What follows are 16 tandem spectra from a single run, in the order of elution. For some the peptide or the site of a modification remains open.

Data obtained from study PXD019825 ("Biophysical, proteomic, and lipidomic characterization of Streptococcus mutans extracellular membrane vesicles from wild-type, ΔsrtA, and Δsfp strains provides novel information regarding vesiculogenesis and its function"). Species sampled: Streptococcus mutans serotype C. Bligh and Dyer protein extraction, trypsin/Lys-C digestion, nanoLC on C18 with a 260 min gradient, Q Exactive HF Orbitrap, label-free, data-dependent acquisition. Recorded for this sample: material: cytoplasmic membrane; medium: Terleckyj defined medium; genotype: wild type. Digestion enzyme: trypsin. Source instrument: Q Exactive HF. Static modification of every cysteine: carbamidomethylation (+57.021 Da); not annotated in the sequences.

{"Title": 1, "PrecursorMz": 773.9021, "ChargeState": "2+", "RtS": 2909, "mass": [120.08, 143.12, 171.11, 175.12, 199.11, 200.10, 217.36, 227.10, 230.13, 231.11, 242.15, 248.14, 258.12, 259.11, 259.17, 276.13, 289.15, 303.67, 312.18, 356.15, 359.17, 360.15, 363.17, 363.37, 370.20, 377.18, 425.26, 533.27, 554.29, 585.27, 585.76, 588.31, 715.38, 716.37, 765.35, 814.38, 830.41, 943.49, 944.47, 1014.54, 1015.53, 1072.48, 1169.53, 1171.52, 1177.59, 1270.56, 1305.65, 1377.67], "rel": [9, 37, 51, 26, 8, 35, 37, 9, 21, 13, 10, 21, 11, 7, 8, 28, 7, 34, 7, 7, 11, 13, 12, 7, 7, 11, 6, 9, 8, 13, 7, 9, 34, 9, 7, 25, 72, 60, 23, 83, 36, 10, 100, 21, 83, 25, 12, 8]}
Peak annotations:
ion	m/z
a2	143.12
b2	171.11
y1	175.12
internal AQ	200.10
b3	242.15
internal AQY	363.17
b4	370.20
b5	533.27
y5	588.31
y6	716.37
y7	830.41
y8	943.49
y9	1014.54
y10	1177.59
y11	1305.65
Leading candidate: AVAQYAINQGQ[Deamidated]NLR
Posterior probability: 0.55
Competing matches: AVAQYAINQGQN[Deamidated]LR, 0.25; AVAQYAIN[Deamidated]QGQNLR, 0.15
Too few site-determining ions to place the modification firmly.
Neutral mass: 1545.790 Da

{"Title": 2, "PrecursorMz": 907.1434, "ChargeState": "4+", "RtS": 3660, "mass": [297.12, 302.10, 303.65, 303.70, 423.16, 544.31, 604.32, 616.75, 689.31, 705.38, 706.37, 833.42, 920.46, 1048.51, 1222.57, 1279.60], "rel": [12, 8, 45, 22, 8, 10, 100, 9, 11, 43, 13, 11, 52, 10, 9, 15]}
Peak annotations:
ion	m/z
b3-H2O	297.12
y5	604.32
y6	705.38
y7	833.42
y8	920.46
y9	1048.51
y11	1222.57
y12	1279.60
Leading candidate: EGQSNSYNAGGNNNFGGNNFSSQGSSQSQTPNFAR as its M+1 isotope
Posterior probability: 0.45
Neutral mass: 3624.544 Da (M+1 peak)

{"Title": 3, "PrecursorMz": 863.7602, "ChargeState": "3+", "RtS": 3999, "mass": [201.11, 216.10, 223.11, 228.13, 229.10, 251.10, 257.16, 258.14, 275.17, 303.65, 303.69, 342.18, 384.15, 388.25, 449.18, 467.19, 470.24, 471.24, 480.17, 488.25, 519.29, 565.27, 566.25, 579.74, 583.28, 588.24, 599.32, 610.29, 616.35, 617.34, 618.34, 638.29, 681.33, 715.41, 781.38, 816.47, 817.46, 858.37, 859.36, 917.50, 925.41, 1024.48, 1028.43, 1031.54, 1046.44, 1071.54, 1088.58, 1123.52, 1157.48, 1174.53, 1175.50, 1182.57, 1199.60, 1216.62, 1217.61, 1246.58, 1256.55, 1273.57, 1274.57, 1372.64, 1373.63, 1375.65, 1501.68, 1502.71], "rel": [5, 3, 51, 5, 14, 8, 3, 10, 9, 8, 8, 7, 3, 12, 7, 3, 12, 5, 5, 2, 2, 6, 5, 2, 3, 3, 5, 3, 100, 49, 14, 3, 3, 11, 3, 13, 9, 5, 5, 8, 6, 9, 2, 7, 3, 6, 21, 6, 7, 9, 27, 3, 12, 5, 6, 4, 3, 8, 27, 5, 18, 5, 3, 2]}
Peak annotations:
ion	m/z
internal PM-CO	201.11
internal NT	216.10
a2	223.11
internal VQ	228.13
internal PM	229.10
b2	251.10
y2-H2O	257.16
y2-NH3	258.14
y2	275.17
internal PML	342.18
y3	388.25
internal PMLQ	470.24
b4	480.17
y4	519.29
b11-NH3++	579.74
b11++	588.24
y5-NH3	599.32
y5	616.35
y6	715.41
y7	816.47
b8	858.37
y8	917.50
b10-H2O	1028.43
y9	1031.54
b10	1046.44
y10-NH3	1071.54
y10	1088.58
b11-H2O	1157.48
b11	1175.50
y11-NH3	1199.60
y11	1216.62
y11 M+1	1217.61
b12-H2O	1256.55
b12	1274.57
b13	1373.63
b14	1501.68
Leading candidate: SYNDIAGHSTQ[Deamidated]VVQGNTTVPMLQK
Posterior probability: 0.98
Elemental formula: C110H177N31O39S | Neutral mass: 2588.259 Da | Stretches of unproven order: S1-Y2, N3-D4, I5-H8, S9-T10, Q23-K24

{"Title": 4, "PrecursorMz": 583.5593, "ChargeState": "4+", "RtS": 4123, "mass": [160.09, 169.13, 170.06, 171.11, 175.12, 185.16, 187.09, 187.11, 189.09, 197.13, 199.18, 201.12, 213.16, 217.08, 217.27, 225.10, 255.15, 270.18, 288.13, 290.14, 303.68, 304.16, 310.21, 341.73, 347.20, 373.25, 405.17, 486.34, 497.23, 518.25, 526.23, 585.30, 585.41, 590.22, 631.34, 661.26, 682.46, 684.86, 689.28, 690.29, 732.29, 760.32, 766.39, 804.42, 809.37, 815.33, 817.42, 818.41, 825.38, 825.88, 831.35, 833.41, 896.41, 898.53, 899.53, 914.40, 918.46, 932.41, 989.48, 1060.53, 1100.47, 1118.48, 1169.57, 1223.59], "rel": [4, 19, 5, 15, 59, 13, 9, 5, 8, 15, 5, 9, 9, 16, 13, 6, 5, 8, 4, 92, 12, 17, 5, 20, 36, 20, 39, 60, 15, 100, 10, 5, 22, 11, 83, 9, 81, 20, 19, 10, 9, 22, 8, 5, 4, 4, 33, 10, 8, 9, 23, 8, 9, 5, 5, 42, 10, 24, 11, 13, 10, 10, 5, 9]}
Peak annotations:
ion	m/z
y1	175.12
internal PVL	310.21
y6++	341.73
y3	373.25
y4	486.34
y5	585.41
y6	682.46
b14++	825.38
y8	898.53
y8 M+1	899.53
b9-NH3	989.48
b10	1169.57
Leading candidate: KKEIAFSN[Deamidated]SYYTSEPVLVVR
Posterior probability: 0.75
Neutral mass: 2330.208 Da

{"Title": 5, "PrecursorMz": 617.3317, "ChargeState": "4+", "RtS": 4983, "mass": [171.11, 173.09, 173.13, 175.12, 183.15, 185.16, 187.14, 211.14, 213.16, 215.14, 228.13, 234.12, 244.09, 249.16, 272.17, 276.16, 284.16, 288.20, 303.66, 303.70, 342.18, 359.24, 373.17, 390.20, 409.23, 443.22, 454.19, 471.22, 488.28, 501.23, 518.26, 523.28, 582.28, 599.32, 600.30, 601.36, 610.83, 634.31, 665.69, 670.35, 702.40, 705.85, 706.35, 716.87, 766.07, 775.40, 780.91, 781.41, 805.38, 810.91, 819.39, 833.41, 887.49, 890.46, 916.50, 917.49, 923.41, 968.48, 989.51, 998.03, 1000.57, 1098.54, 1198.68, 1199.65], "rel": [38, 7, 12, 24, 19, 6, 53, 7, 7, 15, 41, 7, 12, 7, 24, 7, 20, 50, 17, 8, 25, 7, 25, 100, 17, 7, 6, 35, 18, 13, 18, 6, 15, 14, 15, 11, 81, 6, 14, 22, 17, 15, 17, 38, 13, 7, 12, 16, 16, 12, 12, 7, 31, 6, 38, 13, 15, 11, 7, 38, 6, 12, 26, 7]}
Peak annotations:
ion	m/z
b2	171.11
y1	175.12
y3	359.24
y4	488.28
y5	601.36
y18+++	665.69
y6	702.40
y13++	716.87
y21+++	766.07
b8-H2O	775.40
y14++	780.91
b15-H2O++	781.41
y8	887.49
y17++	916.50
y18-NH3++	989.51
y18++	998.03
y9	1000.57
y11	1198.68
Leading candidate: VATSIYGTIKPDPTLGQTIEIAR and a sodium ion in place of a proton (+21.982 Da), position not fixed by the fragments
Posterior probability: 0.90
Neutral mass: 2465.298 Da

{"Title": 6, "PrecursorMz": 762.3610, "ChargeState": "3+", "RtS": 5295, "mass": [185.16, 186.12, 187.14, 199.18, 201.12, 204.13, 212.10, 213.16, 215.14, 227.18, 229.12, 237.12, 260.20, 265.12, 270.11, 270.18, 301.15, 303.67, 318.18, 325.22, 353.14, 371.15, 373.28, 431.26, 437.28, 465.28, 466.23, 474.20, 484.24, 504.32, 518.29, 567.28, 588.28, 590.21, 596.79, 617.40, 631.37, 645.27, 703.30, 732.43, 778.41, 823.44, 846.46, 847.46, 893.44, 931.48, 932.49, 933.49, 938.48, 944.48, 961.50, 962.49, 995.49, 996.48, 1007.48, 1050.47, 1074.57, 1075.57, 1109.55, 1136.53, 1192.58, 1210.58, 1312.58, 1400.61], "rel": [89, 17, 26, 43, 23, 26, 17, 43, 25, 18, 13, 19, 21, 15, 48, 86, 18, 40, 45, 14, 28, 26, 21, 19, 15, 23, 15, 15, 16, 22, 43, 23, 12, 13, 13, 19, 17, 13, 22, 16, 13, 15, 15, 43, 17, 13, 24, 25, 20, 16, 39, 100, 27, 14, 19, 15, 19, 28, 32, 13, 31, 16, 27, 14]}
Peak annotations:
ion	m/z
a2	185.16
y2-H2O	186.12
y2	204.13
b2	213.16
internal PGD	270.11
b3	270.18
y3-NH3	301.15
y3	318.18
internal PGDT	371.15
y4	431.26
y5	518.29
y6	631.37
y7	778.41
y8	893.44
y9	1007.48
y10	1136.53
Leading candidate: VIGMPGDTITYENDM[Oxidation]LSINGK as its M+1 isotope
Posterior probability: 0.98
Elemental formula: C97H158N24O35S2 | Neutral mass: 2284.061 Da (M+1 peak) | Stretches of unproven order: V1-I2, M4-Y11, G20-K21

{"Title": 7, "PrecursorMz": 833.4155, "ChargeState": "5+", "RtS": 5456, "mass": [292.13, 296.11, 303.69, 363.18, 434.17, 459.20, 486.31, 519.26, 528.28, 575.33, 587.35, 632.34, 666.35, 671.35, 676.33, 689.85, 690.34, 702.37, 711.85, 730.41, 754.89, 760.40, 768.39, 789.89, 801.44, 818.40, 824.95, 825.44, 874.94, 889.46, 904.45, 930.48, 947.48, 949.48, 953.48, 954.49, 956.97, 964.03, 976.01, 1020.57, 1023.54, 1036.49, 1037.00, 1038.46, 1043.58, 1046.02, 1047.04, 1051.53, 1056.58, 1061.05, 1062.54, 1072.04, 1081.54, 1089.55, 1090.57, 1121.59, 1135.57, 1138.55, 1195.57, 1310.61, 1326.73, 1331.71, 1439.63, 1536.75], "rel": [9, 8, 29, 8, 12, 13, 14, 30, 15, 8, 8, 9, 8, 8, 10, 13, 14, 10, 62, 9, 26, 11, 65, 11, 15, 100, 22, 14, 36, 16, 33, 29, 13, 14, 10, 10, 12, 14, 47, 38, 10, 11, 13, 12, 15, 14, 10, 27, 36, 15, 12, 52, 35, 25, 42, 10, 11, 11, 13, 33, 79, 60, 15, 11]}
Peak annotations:
ion	m/z
b9-H2O++	528.28
b11++	676.33
y12++	689.85
y12++ M+1	690.34
b12++	711.85
b13++	768.39
y14++	789.89
y15++	818.40
y16++	874.94
b15++	889.46
b16++	953.48
y18++	1036.49
b18++	1046.02
Leading candidate: LETQLHTHLYDALIEQNACYLGAEGADDFIKENNKK as its M+1 isotope
Posterior probability: 0.90
Elemental formula: C182H281N49O61S | Neutral mass: 4162.041 Da (M+1 peak) | Stretches of unproven order: L1-D11, I14-E15, N17-A18, C19-Y20, A23-E24, G25-K36

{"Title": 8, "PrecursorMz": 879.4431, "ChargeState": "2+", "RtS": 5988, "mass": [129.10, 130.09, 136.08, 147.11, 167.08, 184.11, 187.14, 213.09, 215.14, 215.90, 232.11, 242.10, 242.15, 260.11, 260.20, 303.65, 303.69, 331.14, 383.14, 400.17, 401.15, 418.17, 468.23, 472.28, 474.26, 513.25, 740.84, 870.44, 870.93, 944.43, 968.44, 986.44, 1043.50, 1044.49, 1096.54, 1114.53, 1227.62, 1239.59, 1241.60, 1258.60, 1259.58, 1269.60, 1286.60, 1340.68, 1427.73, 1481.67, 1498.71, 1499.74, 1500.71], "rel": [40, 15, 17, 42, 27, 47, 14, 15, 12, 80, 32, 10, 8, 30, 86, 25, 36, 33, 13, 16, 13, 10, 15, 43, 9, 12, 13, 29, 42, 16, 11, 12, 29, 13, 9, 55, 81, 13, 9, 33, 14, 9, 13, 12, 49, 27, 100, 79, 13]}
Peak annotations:
ion	m/z
y1-H2O	129.10
y1-NH3	130.09
Imm-Y	136.08
y1	147.11
internal PD	213.09
a2	232.11
b2-H2O	242.10
internal AVA	242.15
b2	260.11
y2	260.20
b3	331.14
b4-H2O	400.17
b4-NH3	401.15
b4	418.17
y4	472.28
b5-H2O	513.25
prec-H2O++	870.44
prec-NH3++	870.93
y8	944.43
y9	1043.50
y10-H2O	1096.54
y10	1114.53
y11	1227.62
a12	1258.60
b12	1286.60
y13	1427.73
b14-NH3	1481.67
Leading candidate: QMASILAVAESYPDLK + a sodium ion in place of a proton (+21.982 Da) (site open)
Posterior probability: 0.90
Neutral mass: 1756.872 Da

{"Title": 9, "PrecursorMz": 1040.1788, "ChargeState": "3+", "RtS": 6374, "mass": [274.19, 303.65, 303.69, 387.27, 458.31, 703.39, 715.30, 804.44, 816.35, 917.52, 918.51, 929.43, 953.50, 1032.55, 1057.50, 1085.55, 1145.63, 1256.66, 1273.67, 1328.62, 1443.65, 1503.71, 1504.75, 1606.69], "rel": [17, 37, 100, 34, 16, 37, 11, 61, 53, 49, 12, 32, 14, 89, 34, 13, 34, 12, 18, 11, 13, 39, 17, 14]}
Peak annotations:
ion	m/z
y2	274.19
y3	387.27
y4	458.31
y6	703.39
y7	804.44
b7	816.35
y8	917.52
b8	929.43
y9	1032.55
b9	1057.50
y10	1145.63
y11-NH3	1256.66
y11	1273.67
Leading candidate: TPNQEM[Oxidation]VLQLQTSQDDQLDLTNMALVR as its M+1 isotope
Posterior probability: 0.85
Elemental formula: C129H217N37O48S2 | Neutral mass: 3117.515 Da (M+1 peak) | Stretches of unproven order: T1-V7, L10-D16, N22-M23, V26-R27

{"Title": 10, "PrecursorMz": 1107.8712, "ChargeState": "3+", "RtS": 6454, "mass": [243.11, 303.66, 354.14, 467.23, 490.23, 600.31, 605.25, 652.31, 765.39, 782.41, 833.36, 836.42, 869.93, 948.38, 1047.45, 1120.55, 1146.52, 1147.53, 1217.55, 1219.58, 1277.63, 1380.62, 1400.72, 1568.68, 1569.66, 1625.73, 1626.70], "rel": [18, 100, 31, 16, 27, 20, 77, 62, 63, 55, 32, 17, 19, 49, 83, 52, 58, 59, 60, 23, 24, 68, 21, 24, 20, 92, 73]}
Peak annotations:
ion	m/z
b2	243.11
b3-NH3	354.14
b4-NH3	467.23
y4	490.23
y5	605.25
b6-NH3	652.31
b7-NH3	765.39
b7	782.41
y7	833.36
b8-NH3	836.42
y8	948.38
y9	1047.45
y10	1146.52
y10 M+1	1147.53
y11	1217.55
y12	1380.62
y14	1568.68
y15	1625.73
Leading candidate: QNQLNAIAKGDEVVTIGGMYAVVDEVDNDNK as its M+2 isotope
Posterior probability: 0.45
Competing matches: QNQLN[Deamidated]AIAKGDEVVTIGGMYAVVDEVDNDNK as its M+1 isotope, 0.20; QNQ[Deamidated]LNAIAKGDEVVTIGGMYAVVDEVDNDNK as its M+1 isotope, 0.10; QN[Deamidated]QLNAIAKGDEVVTIGGMYAVVDEVDNDNK as its M+1 isotope, 0.10
The extra dalton could be deamidation or an isotope peak.
Neutral mass: 3320.592 Da (M+2 peak)

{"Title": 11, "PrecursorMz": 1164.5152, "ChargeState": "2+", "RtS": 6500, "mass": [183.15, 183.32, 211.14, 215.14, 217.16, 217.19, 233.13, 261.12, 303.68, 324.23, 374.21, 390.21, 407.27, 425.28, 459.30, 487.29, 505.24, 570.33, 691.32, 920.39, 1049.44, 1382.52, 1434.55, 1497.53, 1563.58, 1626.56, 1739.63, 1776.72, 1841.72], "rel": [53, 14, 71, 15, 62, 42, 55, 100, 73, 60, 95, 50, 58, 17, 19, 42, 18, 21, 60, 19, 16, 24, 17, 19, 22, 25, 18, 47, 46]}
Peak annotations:
ion	m/z
internal PI-CO	183.15
internal PI	211.14
internal IT	215.14
a2	233.13
b2	261.12
internal PII	324.23
b3	374.21
y3	390.21
internal PIIT	425.28
a4	459.30
b4	487.29
y4	505.24
b5-H2O	570.33
y5	691.32
y7	920.39
y8	1049.44
y11	1382.52
y12	1497.53
Leading candidate: YPIITIEDAM[Oxidation]DENDWDGWK as its M+1 isotope
Posterior probability: 0.99
Elemental formula: C104H147N23O36S | Neutral mass: 2327.016 Da (M+1 peak) | Stretches of unproven order: Y1-P2, T5-E7, A9-D11, N13-D14, G17-K19

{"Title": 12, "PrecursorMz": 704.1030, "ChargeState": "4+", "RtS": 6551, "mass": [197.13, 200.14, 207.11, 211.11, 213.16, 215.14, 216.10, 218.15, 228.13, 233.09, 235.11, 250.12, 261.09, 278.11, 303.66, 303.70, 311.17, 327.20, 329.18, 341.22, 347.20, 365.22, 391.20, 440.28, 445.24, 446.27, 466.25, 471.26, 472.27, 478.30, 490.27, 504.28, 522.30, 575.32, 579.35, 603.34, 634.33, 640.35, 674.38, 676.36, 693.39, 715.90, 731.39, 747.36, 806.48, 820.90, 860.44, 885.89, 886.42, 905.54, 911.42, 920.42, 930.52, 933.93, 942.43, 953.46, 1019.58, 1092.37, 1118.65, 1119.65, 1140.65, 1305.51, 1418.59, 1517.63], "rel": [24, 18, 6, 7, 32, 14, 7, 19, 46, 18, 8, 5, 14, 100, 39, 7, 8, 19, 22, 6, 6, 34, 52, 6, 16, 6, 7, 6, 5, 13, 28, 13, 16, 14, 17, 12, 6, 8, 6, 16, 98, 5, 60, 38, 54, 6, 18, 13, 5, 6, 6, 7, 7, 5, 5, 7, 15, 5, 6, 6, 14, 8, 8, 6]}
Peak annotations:
ion	m/z
internal TL-H2O	197.13
y2-H2O	200.14
internal IV	213.16
internal TL	215.14
internal NT	216.10
y2	218.15
internal NI	228.13
a2	250.12
b2-NH3	261.09
b2	278.11
internal INT-H2O	311.17
internal NIV	327.20
internal INT	329.18
y6++	347.20
y3	365.22
b3	391.20
internal NIVL	440.28
y4	478.30
b4	490.27
y5	579.35
b5	603.34
b6	674.38
y6-NH3	676.36
y6	693.39
y7	806.48
y8	905.54
y9	1019.58
y10	1118.65
y10 M+1	1119.65
Leading candidate: YNIVLASSDEDDDKEVNVINTLFAK as its M+1 isotope
Posterior probability: 0.99
Elemental formula: C123H194N30O45 | Neutral mass: 2812.383 Da (M+1 peak) | Stretches of unproven order: Y1-N2, S7-E15, A24-K25

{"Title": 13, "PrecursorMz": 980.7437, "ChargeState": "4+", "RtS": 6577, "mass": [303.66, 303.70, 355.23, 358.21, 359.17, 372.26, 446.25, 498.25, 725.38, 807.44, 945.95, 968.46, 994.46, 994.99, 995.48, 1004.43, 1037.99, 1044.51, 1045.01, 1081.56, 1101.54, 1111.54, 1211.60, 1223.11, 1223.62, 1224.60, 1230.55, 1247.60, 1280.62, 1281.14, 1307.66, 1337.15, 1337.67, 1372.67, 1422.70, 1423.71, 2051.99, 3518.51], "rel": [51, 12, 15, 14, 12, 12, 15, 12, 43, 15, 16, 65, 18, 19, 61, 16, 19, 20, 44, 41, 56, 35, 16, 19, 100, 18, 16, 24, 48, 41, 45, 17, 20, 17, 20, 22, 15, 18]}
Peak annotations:
ion	m/z
b3	355.23
internal PFI	358.21
internal MNL	359.17
y6	807.44
y16++	945.95
y17++	995.48
y18++	1045.01
y19++	1101.54
y21++	1223.62
b10	1247.60
y22++	1280.62
y11	1307.66
y23++	1337.15
y12	1422.70
y12 M+1	1423.71
Leading candidate: LIQQYENMNLINPFIVVDTN[Deamidated]HDNSGKNYLEQVR
Posterior probability: 0.75
Neutral mass: 3918.946 Da

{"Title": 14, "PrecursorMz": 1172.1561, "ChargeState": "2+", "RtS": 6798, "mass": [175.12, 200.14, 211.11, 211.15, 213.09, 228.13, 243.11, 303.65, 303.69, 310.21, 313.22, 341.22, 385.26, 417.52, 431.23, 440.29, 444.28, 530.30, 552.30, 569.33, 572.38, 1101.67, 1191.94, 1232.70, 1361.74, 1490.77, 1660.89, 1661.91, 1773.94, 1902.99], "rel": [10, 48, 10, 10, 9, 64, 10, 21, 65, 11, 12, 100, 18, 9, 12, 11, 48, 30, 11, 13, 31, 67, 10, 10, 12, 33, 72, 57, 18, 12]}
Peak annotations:
ion	m/z
a2	200.14
b2-NH3	211.11
b2	228.13
a3	313.22
b3	341.22
internal PAYV	431.23
b4	440.29
y4	444.28
internal PAYVV	530.30
b5-NH3	552.30
b5	569.33
y5	572.38
y10	1101.67
y11	1232.70
y12	1361.74
y13	1490.77
y15	1660.89
y17	1902.99
Leading candidate: NLLVELGLEEMPAYVVKPSIK as its M+1 isotope
Posterior probability: 0.99
Elemental formula: C108H180N24O31S | Neutral mass: 2342.298 Da (M+1 peak) | Stretches of unproven order: N1-L2, G7-L8, P12-V16, P18-K21

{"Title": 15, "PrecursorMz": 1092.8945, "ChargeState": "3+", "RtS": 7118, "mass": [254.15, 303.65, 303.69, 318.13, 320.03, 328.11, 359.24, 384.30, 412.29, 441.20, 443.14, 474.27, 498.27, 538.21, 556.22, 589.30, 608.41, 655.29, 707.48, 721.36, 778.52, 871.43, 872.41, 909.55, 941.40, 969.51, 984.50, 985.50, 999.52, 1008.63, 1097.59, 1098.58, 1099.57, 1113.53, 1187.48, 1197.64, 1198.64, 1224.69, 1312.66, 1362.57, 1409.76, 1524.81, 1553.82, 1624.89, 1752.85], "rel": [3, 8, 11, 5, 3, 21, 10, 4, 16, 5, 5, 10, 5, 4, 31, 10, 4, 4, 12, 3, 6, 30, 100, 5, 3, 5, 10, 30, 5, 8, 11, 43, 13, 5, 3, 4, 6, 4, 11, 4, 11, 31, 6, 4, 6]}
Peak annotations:
ion	m/z
internal DPD	328.11
y3	359.24
a4	384.30
b4	412.29
internal PDDI	441.20
y4	474.27
internal PVVAM	498.27
internal PDDID	556.22
y5	589.30
b6	608.41
internal PDDIDV	655.29
b7	707.48
b8	778.52
y8	872.41
b9	909.55
y9	985.50
b10	1008.63
y10	1098.58
y11	1197.64
b12	1224.69
y12	1312.66
b14	1409.76
b15	1524.81
y16	1752.85
Leading candidate: KLGIPVVAMVDTNADPDDIDVIIPAN[Deamidated]DDAIR
Posterior probability: 0.95
Elemental formula: C142H234N36O50S | Neutral mass: 3275.662 Da | Stretches of unproven order: K1-I4, P5-V6, D11-T12, N13-A14, P16-I19, P24-N26, A29-R31

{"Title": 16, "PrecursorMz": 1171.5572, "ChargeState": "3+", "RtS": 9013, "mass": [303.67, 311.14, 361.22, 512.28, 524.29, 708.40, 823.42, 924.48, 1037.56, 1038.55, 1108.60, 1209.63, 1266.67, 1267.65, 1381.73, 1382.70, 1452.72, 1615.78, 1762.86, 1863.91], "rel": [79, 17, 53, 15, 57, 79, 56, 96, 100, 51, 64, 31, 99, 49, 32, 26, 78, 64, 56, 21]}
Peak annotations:
ion	m/z
internal FY	311.14
y3	361.22
b5-NH3	512.28
y4	524.29
y6	708.40
y7	823.42
y8	924.48
y9	1037.56
y10	1108.60
y11	1209.63
y12	1266.67
y14	1452.72
y15	1615.78
y16	1762.86
y17	1863.91
Leading candidate: STINLFNSMGDVGGNAATFYAN[Deamidated]GTALTDALYSVR
Posterior probability: 0.85
Elemental formula: C153H234N40O53S | Neutral mass: 3511.650 Da | Stretches of unproven order: S1-A17, A21-N22, A29-L30, S32-R34